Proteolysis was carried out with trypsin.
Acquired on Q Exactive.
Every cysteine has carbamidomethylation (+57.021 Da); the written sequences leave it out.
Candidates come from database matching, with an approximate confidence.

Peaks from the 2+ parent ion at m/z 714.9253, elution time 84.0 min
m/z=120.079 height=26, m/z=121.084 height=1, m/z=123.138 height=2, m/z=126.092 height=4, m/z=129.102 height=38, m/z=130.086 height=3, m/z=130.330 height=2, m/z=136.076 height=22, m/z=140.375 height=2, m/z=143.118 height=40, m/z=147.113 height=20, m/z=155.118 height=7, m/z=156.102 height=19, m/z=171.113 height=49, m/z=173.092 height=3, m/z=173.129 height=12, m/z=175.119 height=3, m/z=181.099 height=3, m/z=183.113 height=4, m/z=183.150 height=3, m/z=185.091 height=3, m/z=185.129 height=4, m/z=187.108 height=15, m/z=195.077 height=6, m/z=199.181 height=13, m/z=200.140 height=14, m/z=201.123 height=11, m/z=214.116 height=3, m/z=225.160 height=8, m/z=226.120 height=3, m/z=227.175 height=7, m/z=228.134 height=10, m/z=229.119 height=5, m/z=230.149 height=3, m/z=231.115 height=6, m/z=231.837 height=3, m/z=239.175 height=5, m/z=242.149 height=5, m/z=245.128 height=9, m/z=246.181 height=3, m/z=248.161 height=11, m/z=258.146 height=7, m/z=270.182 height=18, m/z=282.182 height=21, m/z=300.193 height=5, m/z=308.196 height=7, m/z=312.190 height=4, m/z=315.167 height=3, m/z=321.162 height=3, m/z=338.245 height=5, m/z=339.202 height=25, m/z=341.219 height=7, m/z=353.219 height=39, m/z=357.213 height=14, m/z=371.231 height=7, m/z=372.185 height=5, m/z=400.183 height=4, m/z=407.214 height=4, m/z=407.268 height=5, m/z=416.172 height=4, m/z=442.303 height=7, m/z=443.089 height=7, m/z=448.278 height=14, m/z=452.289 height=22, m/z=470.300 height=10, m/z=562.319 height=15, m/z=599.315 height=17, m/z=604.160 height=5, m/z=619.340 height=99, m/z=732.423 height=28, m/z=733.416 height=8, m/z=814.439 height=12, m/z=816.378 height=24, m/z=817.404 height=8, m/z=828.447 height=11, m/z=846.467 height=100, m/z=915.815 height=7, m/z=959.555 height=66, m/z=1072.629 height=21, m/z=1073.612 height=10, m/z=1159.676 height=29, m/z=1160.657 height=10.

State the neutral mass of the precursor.
The calculation (m/z − 1.00728) × 2 returns 1427.836 Da.

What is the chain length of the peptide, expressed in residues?
Peptide length = 12 residues.

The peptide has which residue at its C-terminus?
Lysine [K].

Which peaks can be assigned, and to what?
846.467: y(7)+, 619.340: y(5)+, 959.555: y(8)+, 129.102: y(1)-H2O+, 732.423: y(6)+, 120.079: immonium F, 452.289: b(4)-H2O+, 147.113: y(1)+, 357.213: IDK internal, 199.181: a(2)+, 828.447: y(7)-H2O+, 470.300: b(4)+, 442.303: a(4)+, 341.219: INL internal, 227.175: b(2)+, 407.268: y(3)+, 130.086: y(1)-NH3+, 121.084: immonium F isotope

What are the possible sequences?
LIDKINLPDFLK - 98%

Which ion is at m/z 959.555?
Peak at m/z 959.555, assigned y(8)+: the last 8 residues (INLPDFLK), charge 1+.

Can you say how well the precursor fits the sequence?
The calculated m/z equals 714.9267; accordingly, the error equals -1.9 ppm.

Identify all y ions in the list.
y1, y3, y5, y6, y7 and y8.